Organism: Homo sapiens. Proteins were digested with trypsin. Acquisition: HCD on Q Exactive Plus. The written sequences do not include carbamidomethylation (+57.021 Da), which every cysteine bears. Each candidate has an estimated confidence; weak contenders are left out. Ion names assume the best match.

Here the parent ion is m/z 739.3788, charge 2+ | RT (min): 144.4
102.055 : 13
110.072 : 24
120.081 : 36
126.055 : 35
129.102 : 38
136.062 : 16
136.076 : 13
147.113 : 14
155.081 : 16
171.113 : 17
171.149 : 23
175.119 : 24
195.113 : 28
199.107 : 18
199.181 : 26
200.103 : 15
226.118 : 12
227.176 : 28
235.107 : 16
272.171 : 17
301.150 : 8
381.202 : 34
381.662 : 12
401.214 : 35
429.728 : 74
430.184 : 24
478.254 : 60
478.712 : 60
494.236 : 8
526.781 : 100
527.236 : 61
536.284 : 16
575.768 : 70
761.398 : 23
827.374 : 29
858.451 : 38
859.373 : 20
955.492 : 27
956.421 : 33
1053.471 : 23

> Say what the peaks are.
175.119 = y1 +R, 401.214 = y3 +PE, 381.662 = y6++ +PPS(+79.97), 859.373 = y7 +P, 430.184 = y7++, 956.421 = y8 +P, 478.712 = y8++, 1053.471 = y9 +P, 527.236 = y9++, 575.768 = y10++ +P, 227.176 = b2 +LI, 761.398 = y7-H3PO4, 381.202 = y7-H3PO4++, 858.451 = y8-H3PO4, 429.728 = y8-H3PO4++, 955.492 = y9-H3PO4, 478.254 = y9-H3PO4++, 526.781 = y10-H3PO4++, 199.181 = a2, 171.113 = internal-TP-CO, 195.113 = internal-PP, 199.107 = internal-TP, 102.055 = Imm-E

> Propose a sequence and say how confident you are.
LITPPPPPPS(+79.97)PER
Est. probability: 99%

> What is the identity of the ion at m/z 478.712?
You are looking at y8++ at m/z 478.712, which corresponds to the last 8 residues (PPPPSPER), charge 2+.

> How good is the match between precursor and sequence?
By calculation the m/z is 739.3762, which means an error of +3.6 ppm.

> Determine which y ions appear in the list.
y1, y3, y6, y7, y8, y9 and y10.